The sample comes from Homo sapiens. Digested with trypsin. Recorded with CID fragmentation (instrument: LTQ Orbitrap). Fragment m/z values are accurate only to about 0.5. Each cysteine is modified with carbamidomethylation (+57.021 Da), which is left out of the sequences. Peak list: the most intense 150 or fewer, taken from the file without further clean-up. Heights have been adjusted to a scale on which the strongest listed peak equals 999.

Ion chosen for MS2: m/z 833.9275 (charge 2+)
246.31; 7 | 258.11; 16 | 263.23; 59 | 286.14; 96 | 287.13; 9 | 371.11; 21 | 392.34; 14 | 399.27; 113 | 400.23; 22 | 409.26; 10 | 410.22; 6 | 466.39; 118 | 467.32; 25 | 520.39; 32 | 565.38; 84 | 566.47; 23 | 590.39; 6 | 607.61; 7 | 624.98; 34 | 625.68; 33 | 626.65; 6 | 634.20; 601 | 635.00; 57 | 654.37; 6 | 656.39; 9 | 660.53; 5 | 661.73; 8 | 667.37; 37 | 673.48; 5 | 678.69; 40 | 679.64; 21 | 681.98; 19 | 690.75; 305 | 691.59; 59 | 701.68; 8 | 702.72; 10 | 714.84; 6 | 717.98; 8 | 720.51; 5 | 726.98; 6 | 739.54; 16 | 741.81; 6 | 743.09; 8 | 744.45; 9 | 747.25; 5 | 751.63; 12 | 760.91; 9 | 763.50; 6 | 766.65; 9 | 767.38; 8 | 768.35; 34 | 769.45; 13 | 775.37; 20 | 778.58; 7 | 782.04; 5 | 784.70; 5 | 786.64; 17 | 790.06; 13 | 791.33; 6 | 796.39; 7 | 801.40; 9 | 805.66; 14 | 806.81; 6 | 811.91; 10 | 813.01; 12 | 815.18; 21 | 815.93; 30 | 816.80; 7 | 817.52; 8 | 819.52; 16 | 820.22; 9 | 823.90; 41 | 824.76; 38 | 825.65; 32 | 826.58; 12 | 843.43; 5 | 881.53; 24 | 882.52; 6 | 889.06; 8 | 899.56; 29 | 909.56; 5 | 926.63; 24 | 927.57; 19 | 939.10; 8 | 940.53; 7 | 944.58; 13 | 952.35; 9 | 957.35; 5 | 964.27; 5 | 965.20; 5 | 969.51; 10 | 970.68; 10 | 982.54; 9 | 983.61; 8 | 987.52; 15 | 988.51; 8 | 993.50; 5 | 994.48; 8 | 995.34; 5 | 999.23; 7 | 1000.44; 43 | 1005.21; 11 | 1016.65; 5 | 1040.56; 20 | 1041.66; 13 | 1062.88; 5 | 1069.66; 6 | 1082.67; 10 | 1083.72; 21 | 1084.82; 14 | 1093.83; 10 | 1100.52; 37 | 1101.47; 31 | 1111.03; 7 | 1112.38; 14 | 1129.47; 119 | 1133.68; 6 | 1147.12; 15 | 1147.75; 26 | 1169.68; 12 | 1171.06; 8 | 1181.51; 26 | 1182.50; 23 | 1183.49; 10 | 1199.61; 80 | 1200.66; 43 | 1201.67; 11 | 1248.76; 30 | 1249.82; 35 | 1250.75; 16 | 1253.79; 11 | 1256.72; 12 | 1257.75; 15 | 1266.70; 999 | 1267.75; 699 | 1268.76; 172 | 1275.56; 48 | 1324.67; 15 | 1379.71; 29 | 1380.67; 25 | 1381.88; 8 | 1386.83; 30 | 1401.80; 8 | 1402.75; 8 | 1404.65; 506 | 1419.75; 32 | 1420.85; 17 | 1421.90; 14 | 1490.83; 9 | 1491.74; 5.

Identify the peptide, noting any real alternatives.
DNIACVILTFKEPF
Confidence: secure, 99%

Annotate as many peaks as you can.
263.23 y2+ +PF, 667.37 y5+ +FKE, 899.56 b8+, 1000.44 b9+ +T, 1275.56 b11+ +FK, 1404.65 b12+ +E, 1419.75 y12-H2O+, 1129.47 b10-H2O+, 1420.85 y12-H2O+ iso1

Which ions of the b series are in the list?
b8, b9, b11 and b12.

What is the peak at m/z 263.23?
m/z 263.23 is labelled y2+, which refers to the last 2 residues (PF), charge 1+.

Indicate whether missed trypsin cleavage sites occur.
Missed cleavage count: 1; located after K11.